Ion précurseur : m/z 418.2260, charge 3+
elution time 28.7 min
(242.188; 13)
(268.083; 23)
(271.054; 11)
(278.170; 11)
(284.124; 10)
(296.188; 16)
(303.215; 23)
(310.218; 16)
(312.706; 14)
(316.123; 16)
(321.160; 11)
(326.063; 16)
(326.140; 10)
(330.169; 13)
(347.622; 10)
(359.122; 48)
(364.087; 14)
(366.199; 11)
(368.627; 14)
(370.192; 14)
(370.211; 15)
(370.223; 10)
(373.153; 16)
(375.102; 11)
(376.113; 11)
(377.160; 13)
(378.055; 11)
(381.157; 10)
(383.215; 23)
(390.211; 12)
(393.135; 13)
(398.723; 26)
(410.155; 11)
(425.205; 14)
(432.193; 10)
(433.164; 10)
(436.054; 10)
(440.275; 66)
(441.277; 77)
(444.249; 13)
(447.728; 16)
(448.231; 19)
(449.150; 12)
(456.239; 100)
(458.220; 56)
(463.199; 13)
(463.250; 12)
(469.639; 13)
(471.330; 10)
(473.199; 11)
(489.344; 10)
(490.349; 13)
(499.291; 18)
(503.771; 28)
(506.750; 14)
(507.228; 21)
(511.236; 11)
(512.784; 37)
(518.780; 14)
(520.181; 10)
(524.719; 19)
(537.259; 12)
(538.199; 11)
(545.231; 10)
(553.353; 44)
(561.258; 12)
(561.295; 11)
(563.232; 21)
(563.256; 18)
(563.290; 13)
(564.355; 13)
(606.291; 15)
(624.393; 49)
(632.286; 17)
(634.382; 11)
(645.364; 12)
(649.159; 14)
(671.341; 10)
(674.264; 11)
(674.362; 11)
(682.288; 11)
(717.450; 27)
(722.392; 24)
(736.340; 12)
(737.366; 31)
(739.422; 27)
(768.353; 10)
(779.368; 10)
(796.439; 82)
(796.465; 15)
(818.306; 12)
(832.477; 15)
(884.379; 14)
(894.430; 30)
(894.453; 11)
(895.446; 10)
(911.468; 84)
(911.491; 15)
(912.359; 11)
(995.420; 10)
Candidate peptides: {"DIIN[+0.9840]GDAIHKR": "almost certain, 99%"}
Mods: deamidation on N4 | Molecular formula: C53H89N17O18 | Precursor mass error: -0.8 ppm | Intensity explained: 37% | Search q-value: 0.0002 | From protein: Protein SCAI (SCAI, Q8N9R8) | Location: 396-406
Ions assigned: y2 (303.215) | y5++ (312.706) | int(N[+0.9840]GDA) (359.122) | y6++ (370.211) | y7-NH3++ (390.211) | y7++ (398.723) | y3 (440.275) | y8-NH3++ (447.728) | y8++ (456.239) | y9-H2O++ (503.771) | y9++ (512.784) | y4 (553.353) | y5 (624.393) | y6-NH3 (722.392) | y6 (739.422) | y7 (796.439) | y8-NH3 (894.453) | y8 (911.468)

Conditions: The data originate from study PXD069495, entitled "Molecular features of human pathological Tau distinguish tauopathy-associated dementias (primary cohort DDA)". Species: Homo sapiens. Sample conditions: material: cerebral cortex; clinical group: chronic traumatic encephalopathy; extract: sarkosyl-insoluble fraction. The digest was prepared with trypsin. Recorded on timsTOF Pro.